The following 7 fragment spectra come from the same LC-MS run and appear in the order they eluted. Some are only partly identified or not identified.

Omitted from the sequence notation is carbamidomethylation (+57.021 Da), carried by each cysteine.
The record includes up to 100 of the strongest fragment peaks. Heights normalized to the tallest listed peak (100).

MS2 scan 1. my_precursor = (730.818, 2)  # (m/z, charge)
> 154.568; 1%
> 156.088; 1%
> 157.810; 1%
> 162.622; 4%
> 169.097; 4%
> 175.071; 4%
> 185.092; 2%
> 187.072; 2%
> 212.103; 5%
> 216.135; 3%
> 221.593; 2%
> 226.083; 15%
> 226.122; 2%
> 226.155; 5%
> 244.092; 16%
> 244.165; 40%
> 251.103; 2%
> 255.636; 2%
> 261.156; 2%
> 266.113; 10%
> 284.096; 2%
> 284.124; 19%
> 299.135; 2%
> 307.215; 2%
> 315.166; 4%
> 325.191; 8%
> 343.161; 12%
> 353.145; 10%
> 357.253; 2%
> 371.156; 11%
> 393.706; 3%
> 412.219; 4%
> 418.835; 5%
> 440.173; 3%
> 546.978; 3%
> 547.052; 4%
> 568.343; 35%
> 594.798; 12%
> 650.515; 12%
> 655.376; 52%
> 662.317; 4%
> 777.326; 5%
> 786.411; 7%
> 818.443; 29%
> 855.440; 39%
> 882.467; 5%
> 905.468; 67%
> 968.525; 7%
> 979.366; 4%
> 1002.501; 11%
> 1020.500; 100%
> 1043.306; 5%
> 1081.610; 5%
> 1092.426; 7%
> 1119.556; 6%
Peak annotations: y2 244.17, y3 357.25, y5 568.34, y6 655.38, y7 818.44, y8 905.47, y9 1020.50, y10 1119.56, b2 175.07, y2-H2O 226.16, y9-H2O 1002.50, y11-H3PO4^2 594.80, b3-H3PO4 244.09, b4-H3PO4 343.16, internal SP 185.09, internal PN 212.10, internal SY 251.10, internal SPN 299.14, internal SPNL 412.22
Peptide matches:
1. SSS(ph)VDSYSPNLPK	98%
Calculated mass: 1459.6232 Da; Share of listed intensity explained: 65%; Stretches of unproven order: P9-N10, P12-K13

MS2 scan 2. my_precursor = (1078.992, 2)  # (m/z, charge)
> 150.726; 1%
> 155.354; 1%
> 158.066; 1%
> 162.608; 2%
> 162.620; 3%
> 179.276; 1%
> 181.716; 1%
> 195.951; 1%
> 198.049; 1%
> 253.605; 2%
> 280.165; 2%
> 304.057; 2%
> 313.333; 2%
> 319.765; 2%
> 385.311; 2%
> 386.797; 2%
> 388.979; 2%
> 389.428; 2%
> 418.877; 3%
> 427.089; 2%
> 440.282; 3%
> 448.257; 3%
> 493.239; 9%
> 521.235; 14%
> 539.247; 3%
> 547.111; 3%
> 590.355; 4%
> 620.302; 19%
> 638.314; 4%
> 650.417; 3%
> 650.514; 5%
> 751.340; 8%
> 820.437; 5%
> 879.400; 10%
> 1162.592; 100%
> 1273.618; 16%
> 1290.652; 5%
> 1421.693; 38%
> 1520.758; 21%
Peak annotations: y5 590.36, y7 820.44, y11 1162.59, y12 1290.65, y13 1421.69, y14 1520.76, b4 427.09, y12-NH3 1273.62, b6-H3PO4 539.25, b7-H3PO4 638.31
Peptide matches:
1. DGSS(ph)PIVMQPSSATETTQLK	75%
2. DGS(ph)SPIVMQPSSATETTQLK	15%

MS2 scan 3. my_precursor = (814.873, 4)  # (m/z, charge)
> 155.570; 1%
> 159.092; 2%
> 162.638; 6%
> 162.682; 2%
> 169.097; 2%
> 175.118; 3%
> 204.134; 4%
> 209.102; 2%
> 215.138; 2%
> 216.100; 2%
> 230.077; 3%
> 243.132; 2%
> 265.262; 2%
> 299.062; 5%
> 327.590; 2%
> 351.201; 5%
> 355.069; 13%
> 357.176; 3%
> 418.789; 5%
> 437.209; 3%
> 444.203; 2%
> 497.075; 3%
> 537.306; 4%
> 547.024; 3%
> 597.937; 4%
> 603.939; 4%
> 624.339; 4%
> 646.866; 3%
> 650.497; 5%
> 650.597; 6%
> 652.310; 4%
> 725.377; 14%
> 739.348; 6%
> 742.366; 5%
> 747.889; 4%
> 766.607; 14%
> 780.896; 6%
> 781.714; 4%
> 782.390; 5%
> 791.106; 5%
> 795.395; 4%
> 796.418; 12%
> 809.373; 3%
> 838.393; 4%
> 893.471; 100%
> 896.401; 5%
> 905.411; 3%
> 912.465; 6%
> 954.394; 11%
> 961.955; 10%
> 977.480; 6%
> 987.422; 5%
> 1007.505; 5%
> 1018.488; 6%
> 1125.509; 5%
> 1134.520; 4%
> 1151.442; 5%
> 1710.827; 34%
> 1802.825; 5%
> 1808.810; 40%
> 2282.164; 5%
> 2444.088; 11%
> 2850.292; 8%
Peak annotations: y2 204.13, y3 351.20, y5 537.31, y6 624.34, y7 725.38, y8 796.42, y9 893.47, y10 1007.51, b2 209.10, b13-H3PO4^2 739.35, b16-H3PO4 1808.81, internal PA 169.10, internal TL 215.14, internal EI 243.13, internal PATS 357.18
Peptide matches:
1. HAQHLNLS(ph)RGTLS(ph)DSEIETNPATSSVFGK	25%
2. HAQHLNLS(ph)RGT(ph)LSDSEIETNPATSSVFGK	20%
3. HAQHLNLSRGT(ph)LS(ph)DSEIETNPATSSVFGK	20%
4. HAQHLNLSRGTLS(ph)DS(ph)EIETNPATSSVFGK	5%

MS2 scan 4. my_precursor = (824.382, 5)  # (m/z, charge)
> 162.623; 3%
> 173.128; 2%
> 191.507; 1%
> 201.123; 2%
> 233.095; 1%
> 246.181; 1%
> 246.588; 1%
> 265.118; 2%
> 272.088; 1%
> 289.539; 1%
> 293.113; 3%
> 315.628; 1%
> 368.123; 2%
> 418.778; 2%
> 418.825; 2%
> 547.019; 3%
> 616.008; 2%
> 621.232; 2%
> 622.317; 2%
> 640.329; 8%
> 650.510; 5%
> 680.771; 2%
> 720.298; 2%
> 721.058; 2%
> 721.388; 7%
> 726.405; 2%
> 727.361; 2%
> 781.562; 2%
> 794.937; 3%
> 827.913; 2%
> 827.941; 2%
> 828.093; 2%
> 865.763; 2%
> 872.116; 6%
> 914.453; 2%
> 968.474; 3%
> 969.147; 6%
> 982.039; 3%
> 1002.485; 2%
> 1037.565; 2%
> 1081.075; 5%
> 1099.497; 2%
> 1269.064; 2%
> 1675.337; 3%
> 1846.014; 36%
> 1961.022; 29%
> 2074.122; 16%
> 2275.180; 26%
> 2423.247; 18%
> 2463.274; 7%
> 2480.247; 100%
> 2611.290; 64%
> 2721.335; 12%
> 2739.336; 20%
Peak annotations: y2 246.18, y13^2 726.41, y14^2 794.94, y17 1846.01, y17^3 616.01, y18 1961.02, y19 2074.12, y19^2 1037.57, y20^2 1081.08, y20^3 721.06, y22 2423.25, y23 2480.25, y24 2611.29, y26^3 968.47, b2 201.12, b3 368.12, y23-NH3 2463.27, b6-H2O 621.23, b7-H3PO4 640.33, b7-H2O 720.30, b8-H3PO4 727.36, a2 173.13, internal TY 265.12, internal YE 293.11
Peptide matches:
1. SLS(ph)PSSVSSDSTYEMGFDSLDGSLHNLRPSMSGLHLVK	85%
Calculated mass: 4116.8810 Da; Share of listed intensity explained: 71%; Stretches of unproven order: S1-L2, P4-T12, Y13-E14, F17-D18, G22-L24, N26-L36, V37-K38

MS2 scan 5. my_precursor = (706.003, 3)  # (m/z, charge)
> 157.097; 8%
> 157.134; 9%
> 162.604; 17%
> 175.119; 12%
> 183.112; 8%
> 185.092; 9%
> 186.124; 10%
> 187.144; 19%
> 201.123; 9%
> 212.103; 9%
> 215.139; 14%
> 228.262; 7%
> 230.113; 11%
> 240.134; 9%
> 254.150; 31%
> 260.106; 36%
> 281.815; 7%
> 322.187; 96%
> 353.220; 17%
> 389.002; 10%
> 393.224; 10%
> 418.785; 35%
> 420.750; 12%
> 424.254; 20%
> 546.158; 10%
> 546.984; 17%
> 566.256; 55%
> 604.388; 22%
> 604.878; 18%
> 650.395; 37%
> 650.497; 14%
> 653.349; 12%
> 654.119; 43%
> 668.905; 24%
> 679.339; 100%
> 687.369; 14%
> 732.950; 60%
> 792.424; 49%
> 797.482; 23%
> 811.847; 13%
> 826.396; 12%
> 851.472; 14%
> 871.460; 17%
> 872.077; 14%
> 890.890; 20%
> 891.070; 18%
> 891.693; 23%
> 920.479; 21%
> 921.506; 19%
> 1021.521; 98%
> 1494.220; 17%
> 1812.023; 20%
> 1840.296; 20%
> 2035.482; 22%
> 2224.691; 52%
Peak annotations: y1 175.12, y2 322.19, y4 566.26, y5 679.34, y6 792.42, y7 920.48, y8 1021.52, b3-H3PO4 254.15, b4-H3PO4 353.22, b5-H3PO4 424.25, a2 157.13, internal AGT-H2O 212.10, internal AGT 230.11
Peptide matches:
1. ALS(ph)VAGTADTQTQLLEDFR	85%
2. ALSVAGT(ph)ADTQTQLLEDFR	5%
3. ALSVAGTADT(ph)QTQLLEDFR	5%
Calculated mass: 2114.9885 Da; Share of listed intensity explained: 40%; Stretches of unproven order: A1-Q11, E16-D17

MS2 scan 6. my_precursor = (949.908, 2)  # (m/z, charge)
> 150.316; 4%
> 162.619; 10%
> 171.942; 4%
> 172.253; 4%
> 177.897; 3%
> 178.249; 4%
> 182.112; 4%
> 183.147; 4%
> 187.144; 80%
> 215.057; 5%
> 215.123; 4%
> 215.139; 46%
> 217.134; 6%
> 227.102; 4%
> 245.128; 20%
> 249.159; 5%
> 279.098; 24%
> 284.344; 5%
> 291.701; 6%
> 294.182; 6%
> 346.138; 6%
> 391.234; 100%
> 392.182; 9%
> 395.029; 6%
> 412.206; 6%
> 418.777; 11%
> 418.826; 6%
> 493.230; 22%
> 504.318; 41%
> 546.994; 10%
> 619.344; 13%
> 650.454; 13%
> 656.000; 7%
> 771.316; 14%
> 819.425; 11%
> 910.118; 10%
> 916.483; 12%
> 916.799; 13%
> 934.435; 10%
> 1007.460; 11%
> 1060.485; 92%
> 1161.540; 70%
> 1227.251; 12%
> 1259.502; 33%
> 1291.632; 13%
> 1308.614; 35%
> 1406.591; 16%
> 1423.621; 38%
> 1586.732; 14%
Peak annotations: y2 294.18, y3 391.23, y4 504.32, y5 619.34, y7 819.43, y11 1259.50, y12 1406.59, b2 215.14, b4 493.23, y10-H3PO4 1060.49, y11-H3PO4 1161.54, y12-H3PO4 1308.61, y13-H3PO4 1423.62, a2 187.14, internal PF-CO 217.13, internal PF 245.13, internal YD 279.10, internal LYD 392.18
Peptide matches:
1. TLYDFTGS(ph)DAEDLPFK	98%
Calculated mass: 1897.8023 Da; Share of listed intensity explained: 73%; Stretches of unproven order: T1-L2, Y3-D4, T6-D9, A10-E11, F15-K16

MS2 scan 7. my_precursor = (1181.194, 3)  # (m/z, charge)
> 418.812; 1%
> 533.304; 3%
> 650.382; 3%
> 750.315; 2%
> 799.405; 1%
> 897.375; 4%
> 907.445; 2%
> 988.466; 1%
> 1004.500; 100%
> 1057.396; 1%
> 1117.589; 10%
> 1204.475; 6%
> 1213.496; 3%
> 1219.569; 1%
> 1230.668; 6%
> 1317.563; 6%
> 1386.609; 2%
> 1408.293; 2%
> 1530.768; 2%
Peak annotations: y5 533.30, y9 907.45, y10 1004.50, y11 1117.59, y12 1230.67, y15 1530.77, b7 897.38, b8 1057.40, b9 1204.48, b10 1317.56, b6-H2O 750.32, b7-H3PO4 799.41, b10-H3PO4 1219.57
Peptide matches:
1. RTS(ph)ETLECFLSDEESFDGQLIPTSADSLASR	45%
2. RT(ph)SETLECFLSDEESFDGQLIPTSADSLASR	25%
3. RTSET(ph)LECFLSDEESFDGQLIPTSADSLASR	20%

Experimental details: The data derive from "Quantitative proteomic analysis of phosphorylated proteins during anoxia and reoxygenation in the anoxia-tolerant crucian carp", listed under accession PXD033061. Organism: Carassius carassius. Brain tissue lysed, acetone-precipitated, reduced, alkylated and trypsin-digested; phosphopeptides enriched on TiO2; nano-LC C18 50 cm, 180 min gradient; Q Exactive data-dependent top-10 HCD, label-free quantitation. For digestion, trypsin was used. Instrument used: Q Exactive.